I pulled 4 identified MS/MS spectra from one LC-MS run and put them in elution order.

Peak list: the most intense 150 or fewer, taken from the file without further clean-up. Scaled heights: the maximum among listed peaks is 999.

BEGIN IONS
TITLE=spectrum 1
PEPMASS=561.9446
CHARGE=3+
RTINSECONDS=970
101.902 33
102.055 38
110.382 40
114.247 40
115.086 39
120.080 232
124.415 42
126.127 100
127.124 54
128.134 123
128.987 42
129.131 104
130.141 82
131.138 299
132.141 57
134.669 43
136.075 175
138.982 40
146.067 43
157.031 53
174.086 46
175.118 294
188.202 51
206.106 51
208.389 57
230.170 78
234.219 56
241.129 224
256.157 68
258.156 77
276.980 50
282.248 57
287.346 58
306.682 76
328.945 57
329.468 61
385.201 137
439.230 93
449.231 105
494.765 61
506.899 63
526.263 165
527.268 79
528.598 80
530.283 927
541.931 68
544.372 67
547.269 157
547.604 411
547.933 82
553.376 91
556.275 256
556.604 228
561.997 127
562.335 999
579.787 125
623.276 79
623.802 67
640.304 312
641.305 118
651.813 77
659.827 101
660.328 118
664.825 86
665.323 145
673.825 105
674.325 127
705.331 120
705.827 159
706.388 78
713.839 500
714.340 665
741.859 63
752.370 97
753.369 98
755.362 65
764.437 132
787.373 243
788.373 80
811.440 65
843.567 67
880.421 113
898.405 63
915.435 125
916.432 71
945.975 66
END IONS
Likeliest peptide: TRPREEQFNSTYR
Confidence in the match: 0.99
Not ruled out: none in contention
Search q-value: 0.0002
Identified fragments: y_11(2+) M+1 = 714.340, y_11(2+) = 713.839, y_5 = 640.304, reporter ion = 131.138, y_1 = 175.118, parent-17(3+) = 556.275, y_6 = 787.373, imm. F = 120.080, b_2-17 = 241.129, imm. Y = 136.075, y_4 = 526.263, y_11-17(2+) M+1 = 705.827, b_6(2+) = 385.201, b_11(2+) M+1 = 674.325, b_9(2+) = 579.787, y_7 = 915.435, reporter ion = 128.134, y_11-17(2+) = 705.331, y_5 M+1 = 641.305, b_7-17 = 880.421, b_7(2+) = 449.231, b_11(2+) = 673.825, reporter ion = 129.131, reporter ion = 126.127, b_6-17 = 752.370, y_3 = 439.230, b_11-18(2+) = 664.825, reporter ion = 130.141, y_6 M+1 = 788.373, y_4 M+1 = 527.268, y_5-17 = 623.276, b_2 = 258.156, y_7 M+1 = 916.432, b_4(2+) = 256.157, b_12(2+) = 755.362, y_7-17 = 898.405, reporter ion M+1 = 132.141, reporter ion = 127.124, imm. E = 102.055

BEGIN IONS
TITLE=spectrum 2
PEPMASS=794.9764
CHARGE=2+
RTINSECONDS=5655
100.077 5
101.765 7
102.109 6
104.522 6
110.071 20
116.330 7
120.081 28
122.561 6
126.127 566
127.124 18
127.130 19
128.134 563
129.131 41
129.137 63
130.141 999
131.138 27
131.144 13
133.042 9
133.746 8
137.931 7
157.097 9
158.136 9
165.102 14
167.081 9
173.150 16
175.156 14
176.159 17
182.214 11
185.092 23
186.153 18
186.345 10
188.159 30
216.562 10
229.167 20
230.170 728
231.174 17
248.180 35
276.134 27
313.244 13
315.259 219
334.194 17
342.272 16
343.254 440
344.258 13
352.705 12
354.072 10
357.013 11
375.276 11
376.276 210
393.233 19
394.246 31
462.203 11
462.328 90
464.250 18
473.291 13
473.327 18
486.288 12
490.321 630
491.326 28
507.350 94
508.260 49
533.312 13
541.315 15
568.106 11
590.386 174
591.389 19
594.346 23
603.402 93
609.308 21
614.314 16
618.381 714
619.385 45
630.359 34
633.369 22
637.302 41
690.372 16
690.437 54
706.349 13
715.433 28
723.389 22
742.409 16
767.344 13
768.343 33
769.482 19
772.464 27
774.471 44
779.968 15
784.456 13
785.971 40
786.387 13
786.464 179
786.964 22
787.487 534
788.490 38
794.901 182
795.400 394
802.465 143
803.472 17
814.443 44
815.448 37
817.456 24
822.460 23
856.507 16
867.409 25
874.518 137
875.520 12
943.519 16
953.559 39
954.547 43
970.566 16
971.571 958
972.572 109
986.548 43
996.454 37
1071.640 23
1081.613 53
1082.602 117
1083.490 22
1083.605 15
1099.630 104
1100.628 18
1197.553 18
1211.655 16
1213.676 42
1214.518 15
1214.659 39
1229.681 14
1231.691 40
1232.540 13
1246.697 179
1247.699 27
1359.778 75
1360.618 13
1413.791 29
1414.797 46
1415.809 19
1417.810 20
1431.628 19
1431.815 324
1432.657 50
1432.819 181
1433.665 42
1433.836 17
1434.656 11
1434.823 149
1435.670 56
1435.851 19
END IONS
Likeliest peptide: [TMT6plex]-LFQPSPSLNK[TMT6plex]
Confidence in the match: 0.99
Not ruled out: none in contention
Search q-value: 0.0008
Identified fragments: reporter ion = 130.141, y_7 = 971.571, cleaved tag = 230.170, b_3 = 618.381, b_2 = 490.321, reporter ion = 126.127, reporter ion = 128.134, y_5 = 787.487, b_1 = 343.254, a_1 = 315.259, y_1 = 376.276, parent-17(2+) = 786.464, y_9 = 1246.697, a_3 = 590.386, b_5 = 802.465, y_6 = 874.518, b_8-17 = 1082.602, y_7 M+1 = 972.572, b_8 = 1099.630, y_3 = 603.402, a_2 = 462.328, reporter ion = 129.137, y_4 = 690.437, b_8-18 = 1081.613, b_3 M+1 = 619.385, a_5 = 774.471, y_7-17 = 954.547, b_7 = 986.548, b_9 = 1213.676, reporter ion = 129.131, parent-18(2+) = 785.971, y_7-18 = 953.559, y_5 M+1 = 788.490, y_5(2+) = 394.246, imm. F = 120.081, b_2 M+1 = 491.326, b_4 = 715.433, int. FQ = 276.134, reporter ion = 131.138, y_9 M+1 = 1247.699, a_8 = 1071.640, int. PS = 185.092, parent-17(2+) M+1 = 786.964, y_5-18 = 769.482, reporter ion = 127.130, a_3 M+1 = 591.389, b_8 M+1 = 1100.628, reporter ion = 127.124, cleaved tag M+1 = 231.174, b_5 M+1 = 803.472, y_6-18 = 856.507, b_8-17 M+1 = 1083.605, y_8-18(2+) = 541.315, y_9-17 = 1229.681, y_2-17 = 473.291, b_5-18 = 784.456, reporter ion = 131.144, b_1 M+1 = 344.258, y_6 M+1 = 875.520, y_7(2+) = 486.288, int. PS-28 = 157.097, int. PS-18 = 167.081

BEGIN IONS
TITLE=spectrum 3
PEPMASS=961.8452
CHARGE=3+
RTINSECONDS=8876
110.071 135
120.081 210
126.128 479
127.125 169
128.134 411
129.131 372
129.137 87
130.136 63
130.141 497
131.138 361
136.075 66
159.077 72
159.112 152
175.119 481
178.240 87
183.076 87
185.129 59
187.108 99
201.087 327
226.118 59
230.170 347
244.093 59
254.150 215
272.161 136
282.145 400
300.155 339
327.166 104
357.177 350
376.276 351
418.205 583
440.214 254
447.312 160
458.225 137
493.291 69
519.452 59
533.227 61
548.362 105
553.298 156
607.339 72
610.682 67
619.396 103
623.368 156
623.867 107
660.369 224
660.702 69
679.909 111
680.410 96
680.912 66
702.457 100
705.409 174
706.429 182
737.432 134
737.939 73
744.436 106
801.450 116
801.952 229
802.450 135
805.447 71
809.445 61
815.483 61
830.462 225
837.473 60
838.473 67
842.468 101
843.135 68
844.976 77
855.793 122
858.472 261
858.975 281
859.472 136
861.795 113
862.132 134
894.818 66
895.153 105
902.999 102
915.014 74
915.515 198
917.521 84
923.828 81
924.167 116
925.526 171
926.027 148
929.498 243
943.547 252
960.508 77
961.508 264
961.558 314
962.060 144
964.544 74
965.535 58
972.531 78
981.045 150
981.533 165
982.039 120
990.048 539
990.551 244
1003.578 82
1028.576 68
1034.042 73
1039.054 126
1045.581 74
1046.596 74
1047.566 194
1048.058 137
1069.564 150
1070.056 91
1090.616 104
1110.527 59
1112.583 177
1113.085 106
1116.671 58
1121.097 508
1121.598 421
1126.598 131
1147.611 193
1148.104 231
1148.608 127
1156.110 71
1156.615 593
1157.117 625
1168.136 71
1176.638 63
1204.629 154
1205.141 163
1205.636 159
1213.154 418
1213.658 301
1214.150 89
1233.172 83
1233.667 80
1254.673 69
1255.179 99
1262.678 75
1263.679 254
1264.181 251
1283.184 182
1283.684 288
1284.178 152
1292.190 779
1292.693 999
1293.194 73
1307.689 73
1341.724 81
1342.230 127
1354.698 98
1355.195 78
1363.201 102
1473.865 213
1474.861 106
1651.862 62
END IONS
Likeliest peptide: [TMT6plex]-ILNMEIFGC[Carbamidomethyl]FAVTEVSHGSNAK[TMT6plex] picked at isotope +1
Confidence in the match: 0.90
Not ruled out: none in contention
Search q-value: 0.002
Identified fragments: reporter ion = 130.141, reporter ion = 126.128, reporter ion = 128.134, reporter ion = 129.131, reporter ion = 131.138, y_1 = 376.276, cleaved tag = 230.170, parent(3+) = 961.508, b_6 = 943.547, y_7 = 929.498, b_5 = 830.462, imm. F = 120.081, y_5 = 705.409, reporter ion = 127.125, y_2 = 447.312, imm. H = 110.071, b_7 = 1090.616, y_6 = 842.468, reporter ion = 129.137, y_8 = 1028.576, reporter ion = 130.136

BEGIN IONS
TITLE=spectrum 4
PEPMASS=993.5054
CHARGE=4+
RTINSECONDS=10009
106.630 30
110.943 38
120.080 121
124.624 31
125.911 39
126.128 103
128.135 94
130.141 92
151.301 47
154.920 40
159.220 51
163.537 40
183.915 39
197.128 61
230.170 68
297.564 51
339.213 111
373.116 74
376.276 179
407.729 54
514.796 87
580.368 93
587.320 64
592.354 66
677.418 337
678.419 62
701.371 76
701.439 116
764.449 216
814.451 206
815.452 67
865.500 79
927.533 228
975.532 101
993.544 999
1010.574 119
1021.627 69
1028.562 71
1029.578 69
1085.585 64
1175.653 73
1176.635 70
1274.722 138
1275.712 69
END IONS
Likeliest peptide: [TMT6plex]-IEDNLITFVC[Carbamidomethyl]ETATSSC[Carbamidomethyl]PLIYLDGYTSPGFK[TMT6plex] picked at isotope +1
Confidence in the match: 0.90
Not ruled out: none in contention
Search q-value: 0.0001
Identified fragments: y_4 = 677.418, b_6 = 927.533, y_5 = 764.449, b_5 = 814.451, y_1 = 376.276, b_9 = 1274.722, imm. F = 120.080, b_7-18 = 1010.574, y_4(2+) = 339.213, reporter ion = 126.128, reporter ion = 128.135, y_3 = 580.368, reporter ion = 130.141, y_6 = 865.500, b_4 = 701.371, b_8 = 1175.653, y_7 = 1028.562, cleaved tag = 230.170, b_5 M+1 = 815.452, b_3 = 587.320, y_8 = 1085.585, y_4 M+1 = 678.419

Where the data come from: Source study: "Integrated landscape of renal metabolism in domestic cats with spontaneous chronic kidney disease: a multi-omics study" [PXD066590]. The sample was obtained from Felis catus. Experimental condition: material: kidney medulla. The sample was digested using trypsin. The instrument used was Orbitrap Fusion Lumos.